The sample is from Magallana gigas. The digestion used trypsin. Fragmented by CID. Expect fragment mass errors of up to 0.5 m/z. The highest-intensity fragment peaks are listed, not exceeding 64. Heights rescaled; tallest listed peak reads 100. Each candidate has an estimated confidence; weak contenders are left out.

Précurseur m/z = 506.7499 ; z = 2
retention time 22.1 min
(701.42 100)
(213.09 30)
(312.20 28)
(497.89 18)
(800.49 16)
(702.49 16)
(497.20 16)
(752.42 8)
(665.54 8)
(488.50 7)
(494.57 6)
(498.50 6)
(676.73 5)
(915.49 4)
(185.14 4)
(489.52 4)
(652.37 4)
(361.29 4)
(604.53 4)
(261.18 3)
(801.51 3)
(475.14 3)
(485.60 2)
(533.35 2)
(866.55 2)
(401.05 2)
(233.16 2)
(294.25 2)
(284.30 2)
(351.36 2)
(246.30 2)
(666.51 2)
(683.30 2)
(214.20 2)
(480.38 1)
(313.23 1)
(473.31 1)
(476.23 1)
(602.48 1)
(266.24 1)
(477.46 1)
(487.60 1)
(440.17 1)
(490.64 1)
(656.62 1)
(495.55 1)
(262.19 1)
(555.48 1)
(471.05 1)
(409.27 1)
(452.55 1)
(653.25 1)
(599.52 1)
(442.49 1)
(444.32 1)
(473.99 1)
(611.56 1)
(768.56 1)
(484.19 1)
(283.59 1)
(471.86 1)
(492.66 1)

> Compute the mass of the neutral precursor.
1011.485 Da; that is (m/z − 1.00728) times 2.

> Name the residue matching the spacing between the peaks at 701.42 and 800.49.
The residue matching the gap of 99.07 is valine (V), residue mass 99.07.

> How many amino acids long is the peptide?
A total of 10 residues.

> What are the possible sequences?
PDVPAGDVDK (prob. 99%)

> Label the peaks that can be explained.
361.29 is y3 | 533.35 is y5 | 701.42 is y7 | 800.49 is y8 | 915.49 is y9 | 213.09 is b2 | 312.20 is b3 | 652.37 is b7 | 866.55 is b9 | 185.14 is a2 | 497.89 is parent-H2O(2+) | 653.25 is b7 M+1 | 702.49 is y7 M+1 | 801.51 is y8 M+1

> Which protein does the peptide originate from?
Cytochrome c domain-containing protein (A0A8W8MEF6), residues 21 to 30; the same sequence is also encoded elsewhere (other genes: 4).